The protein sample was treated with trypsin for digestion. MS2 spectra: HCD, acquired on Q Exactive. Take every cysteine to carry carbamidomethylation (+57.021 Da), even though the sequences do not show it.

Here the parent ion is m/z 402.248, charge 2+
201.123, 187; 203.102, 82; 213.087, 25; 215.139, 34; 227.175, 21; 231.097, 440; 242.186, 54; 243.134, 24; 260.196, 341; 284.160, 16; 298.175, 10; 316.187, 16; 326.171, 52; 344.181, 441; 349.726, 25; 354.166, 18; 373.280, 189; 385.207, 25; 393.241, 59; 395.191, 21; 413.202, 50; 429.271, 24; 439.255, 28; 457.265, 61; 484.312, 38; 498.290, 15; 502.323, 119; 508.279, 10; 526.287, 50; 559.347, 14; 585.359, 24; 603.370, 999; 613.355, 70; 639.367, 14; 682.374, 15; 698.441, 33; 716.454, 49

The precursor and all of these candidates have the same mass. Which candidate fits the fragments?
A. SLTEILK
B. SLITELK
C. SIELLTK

A

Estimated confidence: 0.99
Ion assignments:
y5	603.370
int. LTE	344.181
int. TE	231.097
y2	260.196
y3	373.280
b2	201.123
y4	502.323
int. TE-CO	203.102
int. LTEI	457.265
parent-H2O(2+)	393.241
y2-H2O	242.186
int. LTE-H2O	326.171
b4-H2O	413.202
b5-H2O	526.287
y6	716.454
y4-H2O	484.312
int. LT	215.139
y6-H2O	698.441
y6-H2O(2+)	349.726
int. TE-H2O	213.087
y5-H2O	585.359
int. EI	243.134
int. IL	227.175
b3-H2O	284.160
b6-H2O	639.367